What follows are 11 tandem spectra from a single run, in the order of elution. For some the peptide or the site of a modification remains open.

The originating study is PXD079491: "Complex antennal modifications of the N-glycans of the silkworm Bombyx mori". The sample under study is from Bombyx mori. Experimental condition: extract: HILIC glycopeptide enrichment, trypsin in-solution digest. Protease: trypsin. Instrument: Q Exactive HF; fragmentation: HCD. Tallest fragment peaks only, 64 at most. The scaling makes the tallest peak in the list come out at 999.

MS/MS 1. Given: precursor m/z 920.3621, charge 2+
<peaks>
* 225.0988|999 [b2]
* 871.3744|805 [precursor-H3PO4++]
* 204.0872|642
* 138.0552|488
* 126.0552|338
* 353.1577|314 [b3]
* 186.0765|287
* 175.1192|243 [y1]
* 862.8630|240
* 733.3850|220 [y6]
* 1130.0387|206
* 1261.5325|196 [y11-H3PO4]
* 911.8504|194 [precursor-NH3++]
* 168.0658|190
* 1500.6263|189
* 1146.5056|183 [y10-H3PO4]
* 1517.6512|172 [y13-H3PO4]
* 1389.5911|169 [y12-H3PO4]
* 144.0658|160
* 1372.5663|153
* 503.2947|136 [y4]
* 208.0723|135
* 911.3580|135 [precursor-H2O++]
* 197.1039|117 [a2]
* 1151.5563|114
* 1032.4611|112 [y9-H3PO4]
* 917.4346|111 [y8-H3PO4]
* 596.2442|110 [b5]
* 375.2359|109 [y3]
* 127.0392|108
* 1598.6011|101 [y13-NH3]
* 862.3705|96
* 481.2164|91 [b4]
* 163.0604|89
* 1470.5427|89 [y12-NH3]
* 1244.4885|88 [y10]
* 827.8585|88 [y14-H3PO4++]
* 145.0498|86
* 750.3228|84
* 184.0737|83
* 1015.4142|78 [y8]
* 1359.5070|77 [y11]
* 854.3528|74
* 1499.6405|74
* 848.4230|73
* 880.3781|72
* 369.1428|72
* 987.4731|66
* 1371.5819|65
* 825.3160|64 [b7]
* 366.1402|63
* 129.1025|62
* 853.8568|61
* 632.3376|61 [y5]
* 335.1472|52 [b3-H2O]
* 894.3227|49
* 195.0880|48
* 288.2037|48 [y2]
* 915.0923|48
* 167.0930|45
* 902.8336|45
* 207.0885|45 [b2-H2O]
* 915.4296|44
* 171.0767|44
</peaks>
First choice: SHQQDNDS[Phospho]DTEQSIR [99%]
PTMs: phosphorylation on S8; Calculated monoisotopic mass: 1838.7068 Da; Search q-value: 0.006

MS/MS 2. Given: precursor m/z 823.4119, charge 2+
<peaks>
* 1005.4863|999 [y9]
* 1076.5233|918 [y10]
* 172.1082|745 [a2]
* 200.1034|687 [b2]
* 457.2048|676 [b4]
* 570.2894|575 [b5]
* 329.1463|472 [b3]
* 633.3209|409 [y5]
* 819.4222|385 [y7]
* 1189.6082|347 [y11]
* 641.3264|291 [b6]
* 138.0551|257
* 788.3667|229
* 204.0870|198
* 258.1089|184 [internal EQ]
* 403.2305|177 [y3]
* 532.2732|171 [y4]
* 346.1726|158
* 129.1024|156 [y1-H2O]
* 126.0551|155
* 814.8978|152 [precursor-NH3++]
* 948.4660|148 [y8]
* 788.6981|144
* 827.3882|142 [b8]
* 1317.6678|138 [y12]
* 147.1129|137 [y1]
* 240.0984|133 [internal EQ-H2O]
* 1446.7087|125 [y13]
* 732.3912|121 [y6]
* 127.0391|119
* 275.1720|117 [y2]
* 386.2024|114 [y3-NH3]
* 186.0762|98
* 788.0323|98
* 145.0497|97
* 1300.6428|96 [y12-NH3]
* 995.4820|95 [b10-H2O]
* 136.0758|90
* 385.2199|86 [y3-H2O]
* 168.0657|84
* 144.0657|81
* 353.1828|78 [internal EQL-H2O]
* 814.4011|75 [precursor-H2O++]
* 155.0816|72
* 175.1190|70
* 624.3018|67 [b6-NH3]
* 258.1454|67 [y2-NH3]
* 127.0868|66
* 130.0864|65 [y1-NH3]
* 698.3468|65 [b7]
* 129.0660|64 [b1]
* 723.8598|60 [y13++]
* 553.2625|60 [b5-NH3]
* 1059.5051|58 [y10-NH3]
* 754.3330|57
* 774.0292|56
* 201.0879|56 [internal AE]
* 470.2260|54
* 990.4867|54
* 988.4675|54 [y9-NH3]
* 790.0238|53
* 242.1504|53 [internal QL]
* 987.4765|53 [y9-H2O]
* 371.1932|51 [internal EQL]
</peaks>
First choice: [Carbamidomethyl]-AAEQLAGESVTEQQK [85%]
PTMs: carbamidomethylation on the N-terminus; Calculated monoisotopic mass: 1644.7955 Da; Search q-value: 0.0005

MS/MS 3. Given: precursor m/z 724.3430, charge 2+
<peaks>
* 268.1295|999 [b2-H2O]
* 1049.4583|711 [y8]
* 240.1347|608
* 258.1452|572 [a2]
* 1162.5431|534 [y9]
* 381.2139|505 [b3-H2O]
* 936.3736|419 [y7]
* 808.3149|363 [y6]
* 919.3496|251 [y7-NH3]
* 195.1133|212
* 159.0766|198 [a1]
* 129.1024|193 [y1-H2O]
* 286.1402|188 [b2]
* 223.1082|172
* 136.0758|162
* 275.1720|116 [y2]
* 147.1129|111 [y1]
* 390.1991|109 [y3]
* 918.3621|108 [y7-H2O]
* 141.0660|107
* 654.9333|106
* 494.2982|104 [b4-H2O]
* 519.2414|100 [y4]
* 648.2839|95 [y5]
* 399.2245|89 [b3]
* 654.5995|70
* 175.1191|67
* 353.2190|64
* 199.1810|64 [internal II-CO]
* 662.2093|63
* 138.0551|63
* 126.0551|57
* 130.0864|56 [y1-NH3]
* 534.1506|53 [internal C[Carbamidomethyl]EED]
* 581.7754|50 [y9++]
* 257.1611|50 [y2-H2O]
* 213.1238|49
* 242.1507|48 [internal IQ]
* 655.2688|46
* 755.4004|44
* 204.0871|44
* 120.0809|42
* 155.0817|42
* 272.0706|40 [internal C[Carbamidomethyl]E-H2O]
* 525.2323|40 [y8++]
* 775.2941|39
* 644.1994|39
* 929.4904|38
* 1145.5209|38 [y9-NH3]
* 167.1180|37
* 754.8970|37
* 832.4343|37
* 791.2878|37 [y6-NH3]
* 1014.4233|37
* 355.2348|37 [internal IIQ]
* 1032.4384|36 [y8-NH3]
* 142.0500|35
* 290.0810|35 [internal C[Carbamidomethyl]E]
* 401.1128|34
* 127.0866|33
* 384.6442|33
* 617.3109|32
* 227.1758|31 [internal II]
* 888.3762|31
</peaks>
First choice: E[Carbamidomethyl]VIIQC[Carbamidomethyl]EEDQK [20%]; alternatively [Carbamidomethyl]-EVIIQC[Carbamidomethyl]EEDQK [10%]
Localization is not certain.

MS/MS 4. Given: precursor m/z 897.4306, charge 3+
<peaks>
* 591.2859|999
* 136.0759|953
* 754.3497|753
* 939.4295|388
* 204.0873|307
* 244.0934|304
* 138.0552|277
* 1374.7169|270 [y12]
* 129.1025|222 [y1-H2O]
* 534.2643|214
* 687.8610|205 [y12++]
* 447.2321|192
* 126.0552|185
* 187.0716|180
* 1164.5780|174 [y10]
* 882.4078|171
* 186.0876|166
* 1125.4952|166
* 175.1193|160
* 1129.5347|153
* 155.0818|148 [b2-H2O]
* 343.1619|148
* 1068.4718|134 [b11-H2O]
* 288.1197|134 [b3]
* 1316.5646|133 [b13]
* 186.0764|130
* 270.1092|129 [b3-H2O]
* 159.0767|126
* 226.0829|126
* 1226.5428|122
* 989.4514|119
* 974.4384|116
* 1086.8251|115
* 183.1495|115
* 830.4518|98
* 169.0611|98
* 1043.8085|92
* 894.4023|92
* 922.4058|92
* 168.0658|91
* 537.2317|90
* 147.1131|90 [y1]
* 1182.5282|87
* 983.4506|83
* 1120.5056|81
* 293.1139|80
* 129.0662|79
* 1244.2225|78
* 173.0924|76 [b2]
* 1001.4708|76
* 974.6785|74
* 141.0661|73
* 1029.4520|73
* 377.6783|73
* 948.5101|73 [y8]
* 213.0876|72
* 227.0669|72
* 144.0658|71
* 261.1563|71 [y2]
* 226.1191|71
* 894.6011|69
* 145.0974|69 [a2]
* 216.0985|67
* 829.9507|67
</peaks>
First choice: ATDPDKAN[Deamidated]GNTTEPLSETTKEDLNK [65%]; alternatively ATDPDKANGN[Deamidated]TTEPLSETTKEDLNK [10%]
Localization is not certain.

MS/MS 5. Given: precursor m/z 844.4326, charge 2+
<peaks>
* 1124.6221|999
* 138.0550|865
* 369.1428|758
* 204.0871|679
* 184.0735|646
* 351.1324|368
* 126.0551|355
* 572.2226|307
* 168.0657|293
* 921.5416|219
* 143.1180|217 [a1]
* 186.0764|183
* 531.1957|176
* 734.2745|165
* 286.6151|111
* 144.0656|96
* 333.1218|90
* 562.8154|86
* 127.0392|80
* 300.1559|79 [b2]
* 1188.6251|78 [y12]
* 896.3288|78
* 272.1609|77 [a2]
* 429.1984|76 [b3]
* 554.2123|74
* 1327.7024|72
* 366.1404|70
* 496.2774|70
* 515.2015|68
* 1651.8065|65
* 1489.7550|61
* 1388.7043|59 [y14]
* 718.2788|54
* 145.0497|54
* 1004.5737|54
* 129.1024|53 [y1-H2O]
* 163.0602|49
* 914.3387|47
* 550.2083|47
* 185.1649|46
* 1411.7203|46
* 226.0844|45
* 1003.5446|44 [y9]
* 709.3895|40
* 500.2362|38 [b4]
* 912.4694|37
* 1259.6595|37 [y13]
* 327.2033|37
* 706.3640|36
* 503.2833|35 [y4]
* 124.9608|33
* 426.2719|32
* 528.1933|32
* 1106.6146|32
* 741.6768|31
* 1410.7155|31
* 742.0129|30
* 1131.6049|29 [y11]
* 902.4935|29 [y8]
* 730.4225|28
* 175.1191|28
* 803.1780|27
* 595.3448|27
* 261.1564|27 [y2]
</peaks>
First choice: [Carbamidomethyl]-LEEAGGATSAQIELNK [40%]

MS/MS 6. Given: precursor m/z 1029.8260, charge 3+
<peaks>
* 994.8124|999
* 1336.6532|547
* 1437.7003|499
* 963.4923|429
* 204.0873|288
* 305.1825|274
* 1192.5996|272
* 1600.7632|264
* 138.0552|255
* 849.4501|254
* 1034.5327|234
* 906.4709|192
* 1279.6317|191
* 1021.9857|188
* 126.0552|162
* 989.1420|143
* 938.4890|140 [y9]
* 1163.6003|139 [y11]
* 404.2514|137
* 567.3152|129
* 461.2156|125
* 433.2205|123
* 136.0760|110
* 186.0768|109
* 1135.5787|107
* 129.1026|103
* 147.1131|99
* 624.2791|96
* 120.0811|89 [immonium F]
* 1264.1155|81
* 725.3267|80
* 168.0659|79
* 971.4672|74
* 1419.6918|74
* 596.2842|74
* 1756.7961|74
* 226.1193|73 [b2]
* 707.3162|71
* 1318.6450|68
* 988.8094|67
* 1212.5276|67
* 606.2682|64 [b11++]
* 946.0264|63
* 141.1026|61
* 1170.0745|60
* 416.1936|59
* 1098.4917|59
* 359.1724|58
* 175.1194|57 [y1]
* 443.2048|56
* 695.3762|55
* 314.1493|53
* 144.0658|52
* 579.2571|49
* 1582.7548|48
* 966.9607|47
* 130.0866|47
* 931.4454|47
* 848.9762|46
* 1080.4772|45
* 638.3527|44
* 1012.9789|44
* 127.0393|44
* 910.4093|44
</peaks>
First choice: [Carbamidomethyl]-APDTASTHEFPTMPGAQQPQPSPAAWGPR [30%]; alternatively PSMVSGGYVANSSNC[Carbamidomethyl]ISGVC[Carbamidomethyl]SVRGGEGRSR [20%]
The evidence is split between these peptides.

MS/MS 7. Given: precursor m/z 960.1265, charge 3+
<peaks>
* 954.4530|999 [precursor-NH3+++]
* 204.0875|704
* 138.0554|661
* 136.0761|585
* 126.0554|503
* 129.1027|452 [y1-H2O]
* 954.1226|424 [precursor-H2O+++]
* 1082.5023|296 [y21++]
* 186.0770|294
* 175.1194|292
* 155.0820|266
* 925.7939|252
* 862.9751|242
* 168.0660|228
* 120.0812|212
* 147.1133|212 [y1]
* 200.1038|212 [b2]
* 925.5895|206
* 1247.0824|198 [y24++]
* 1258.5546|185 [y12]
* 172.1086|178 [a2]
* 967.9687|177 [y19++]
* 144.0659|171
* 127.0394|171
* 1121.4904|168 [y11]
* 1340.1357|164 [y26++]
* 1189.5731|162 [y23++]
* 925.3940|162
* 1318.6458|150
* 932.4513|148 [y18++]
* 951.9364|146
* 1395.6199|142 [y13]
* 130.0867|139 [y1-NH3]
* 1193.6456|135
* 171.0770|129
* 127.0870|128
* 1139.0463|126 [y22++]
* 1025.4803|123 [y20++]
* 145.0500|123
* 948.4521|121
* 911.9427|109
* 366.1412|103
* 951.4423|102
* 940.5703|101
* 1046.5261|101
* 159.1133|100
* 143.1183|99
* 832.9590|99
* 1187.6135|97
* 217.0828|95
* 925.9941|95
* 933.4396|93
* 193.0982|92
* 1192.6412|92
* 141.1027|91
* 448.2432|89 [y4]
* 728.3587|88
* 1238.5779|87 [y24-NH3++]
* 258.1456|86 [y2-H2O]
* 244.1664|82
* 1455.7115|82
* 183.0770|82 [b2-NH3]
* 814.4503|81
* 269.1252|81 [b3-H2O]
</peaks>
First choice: QASVDTLNDAGAQIVHHGTEEAGETAEK [90%]
PTMs: none; Calculated monoisotopic mass: 2877.3377 Da; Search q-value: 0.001

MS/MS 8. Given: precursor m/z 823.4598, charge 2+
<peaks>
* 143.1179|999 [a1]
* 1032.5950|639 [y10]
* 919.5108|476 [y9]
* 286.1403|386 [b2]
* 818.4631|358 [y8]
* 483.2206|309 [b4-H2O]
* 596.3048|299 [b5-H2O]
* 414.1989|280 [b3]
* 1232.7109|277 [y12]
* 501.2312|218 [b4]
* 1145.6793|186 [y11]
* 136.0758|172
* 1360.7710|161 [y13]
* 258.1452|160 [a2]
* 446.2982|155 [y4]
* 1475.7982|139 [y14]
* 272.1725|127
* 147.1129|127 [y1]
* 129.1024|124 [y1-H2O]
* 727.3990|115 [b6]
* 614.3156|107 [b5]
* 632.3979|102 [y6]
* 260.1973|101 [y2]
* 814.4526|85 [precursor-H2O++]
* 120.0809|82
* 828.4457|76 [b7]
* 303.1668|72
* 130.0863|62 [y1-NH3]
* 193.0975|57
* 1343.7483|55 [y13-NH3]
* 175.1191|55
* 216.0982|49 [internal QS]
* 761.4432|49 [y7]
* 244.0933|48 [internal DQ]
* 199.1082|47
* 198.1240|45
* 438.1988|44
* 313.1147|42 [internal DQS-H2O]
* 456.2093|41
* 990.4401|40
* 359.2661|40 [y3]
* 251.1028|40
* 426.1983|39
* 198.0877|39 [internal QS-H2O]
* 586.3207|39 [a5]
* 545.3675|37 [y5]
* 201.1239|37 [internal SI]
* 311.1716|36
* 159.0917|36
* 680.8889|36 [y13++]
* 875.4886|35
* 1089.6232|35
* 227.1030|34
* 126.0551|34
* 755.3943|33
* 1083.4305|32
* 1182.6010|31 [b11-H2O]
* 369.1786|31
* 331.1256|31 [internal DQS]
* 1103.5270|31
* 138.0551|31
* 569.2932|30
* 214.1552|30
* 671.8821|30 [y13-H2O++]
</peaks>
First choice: [Carbamidomethyl]-IDQSILTGESVSVIK [80%]

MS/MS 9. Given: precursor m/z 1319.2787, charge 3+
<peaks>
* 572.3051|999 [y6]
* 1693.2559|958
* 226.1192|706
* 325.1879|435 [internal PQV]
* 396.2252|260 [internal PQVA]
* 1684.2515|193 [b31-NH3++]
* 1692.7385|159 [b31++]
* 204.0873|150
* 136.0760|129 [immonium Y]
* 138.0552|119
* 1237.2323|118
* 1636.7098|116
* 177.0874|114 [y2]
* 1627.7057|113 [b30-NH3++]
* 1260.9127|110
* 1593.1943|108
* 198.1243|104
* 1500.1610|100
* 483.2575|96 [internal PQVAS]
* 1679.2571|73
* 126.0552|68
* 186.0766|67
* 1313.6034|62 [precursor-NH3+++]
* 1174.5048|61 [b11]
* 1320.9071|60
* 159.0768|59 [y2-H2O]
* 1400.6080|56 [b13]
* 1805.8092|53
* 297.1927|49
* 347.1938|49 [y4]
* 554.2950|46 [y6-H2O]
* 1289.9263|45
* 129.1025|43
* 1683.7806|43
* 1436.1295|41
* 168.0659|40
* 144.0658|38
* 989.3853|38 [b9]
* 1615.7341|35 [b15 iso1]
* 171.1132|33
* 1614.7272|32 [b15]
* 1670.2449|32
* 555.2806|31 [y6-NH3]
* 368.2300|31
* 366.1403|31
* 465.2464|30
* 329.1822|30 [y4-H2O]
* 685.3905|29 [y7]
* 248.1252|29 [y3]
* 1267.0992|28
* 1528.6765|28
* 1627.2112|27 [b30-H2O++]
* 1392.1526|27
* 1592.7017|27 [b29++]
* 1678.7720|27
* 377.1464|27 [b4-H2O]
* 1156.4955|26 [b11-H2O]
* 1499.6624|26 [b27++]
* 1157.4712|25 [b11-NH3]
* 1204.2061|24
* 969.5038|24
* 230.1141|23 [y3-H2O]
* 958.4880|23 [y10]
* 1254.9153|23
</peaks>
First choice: GSYSYTNTDGKPETITYFADETGYHAQGESIPQVASA [90%]
PTMs: none; Calculated monoisotopic mass: 3954.7708 Da; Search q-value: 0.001

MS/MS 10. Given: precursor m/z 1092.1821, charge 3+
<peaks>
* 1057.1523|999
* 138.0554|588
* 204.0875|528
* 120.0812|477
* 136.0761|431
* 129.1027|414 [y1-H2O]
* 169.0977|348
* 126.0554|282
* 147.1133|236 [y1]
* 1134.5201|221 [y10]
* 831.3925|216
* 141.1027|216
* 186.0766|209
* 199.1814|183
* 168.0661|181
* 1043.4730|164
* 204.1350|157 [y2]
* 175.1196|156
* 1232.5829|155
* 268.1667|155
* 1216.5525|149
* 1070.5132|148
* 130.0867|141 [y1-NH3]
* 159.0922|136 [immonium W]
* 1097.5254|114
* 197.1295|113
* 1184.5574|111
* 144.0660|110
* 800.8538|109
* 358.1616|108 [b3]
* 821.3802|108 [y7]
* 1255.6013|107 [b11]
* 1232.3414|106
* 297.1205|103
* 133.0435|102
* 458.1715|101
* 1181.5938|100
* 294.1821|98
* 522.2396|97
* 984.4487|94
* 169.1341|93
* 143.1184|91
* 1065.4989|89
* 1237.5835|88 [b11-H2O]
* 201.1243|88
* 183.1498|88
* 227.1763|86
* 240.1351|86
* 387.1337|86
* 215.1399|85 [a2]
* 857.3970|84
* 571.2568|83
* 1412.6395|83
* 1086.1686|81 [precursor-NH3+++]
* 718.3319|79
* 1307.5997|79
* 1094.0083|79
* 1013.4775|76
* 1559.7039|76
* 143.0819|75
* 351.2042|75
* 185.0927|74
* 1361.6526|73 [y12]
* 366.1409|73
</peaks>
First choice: LEDLGQQTQNQWDNLENLGQQTQDSWGK at M+1 [80%]; alternatively LEDLGQQTQNQWDN[Deamidated]LENLGQQTQDSWGK [10%]
A deamidated peptide is hard to tell from a heavier isotope of the unmodified one.

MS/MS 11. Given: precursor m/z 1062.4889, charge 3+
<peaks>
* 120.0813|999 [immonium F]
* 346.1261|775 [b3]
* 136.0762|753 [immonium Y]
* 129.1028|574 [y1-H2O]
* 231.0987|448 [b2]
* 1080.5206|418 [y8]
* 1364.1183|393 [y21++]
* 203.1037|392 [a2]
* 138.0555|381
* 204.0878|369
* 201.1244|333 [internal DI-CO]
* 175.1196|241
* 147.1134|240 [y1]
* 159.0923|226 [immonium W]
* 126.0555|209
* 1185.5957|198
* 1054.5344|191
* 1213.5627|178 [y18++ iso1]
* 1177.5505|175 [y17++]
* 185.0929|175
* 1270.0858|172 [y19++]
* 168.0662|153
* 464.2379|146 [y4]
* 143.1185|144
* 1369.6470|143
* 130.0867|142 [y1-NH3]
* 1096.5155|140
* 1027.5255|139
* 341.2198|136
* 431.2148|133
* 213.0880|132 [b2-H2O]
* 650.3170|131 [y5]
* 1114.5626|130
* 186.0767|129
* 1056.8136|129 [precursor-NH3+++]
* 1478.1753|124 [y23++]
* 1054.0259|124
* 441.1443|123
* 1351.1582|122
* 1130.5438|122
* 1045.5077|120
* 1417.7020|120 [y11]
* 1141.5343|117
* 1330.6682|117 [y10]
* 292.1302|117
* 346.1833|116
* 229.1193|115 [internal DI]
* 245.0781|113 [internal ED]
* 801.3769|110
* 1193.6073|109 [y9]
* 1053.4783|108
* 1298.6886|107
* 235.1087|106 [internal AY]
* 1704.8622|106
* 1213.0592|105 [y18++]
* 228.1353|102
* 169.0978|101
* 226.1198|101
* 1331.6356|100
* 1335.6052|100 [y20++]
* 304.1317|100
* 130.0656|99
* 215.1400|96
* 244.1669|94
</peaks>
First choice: TEDIGMNAYYYYFHSHLPFWWTSEK [99%]
PTMs: none; Calculated monoisotopic mass: 3184.4065 Da; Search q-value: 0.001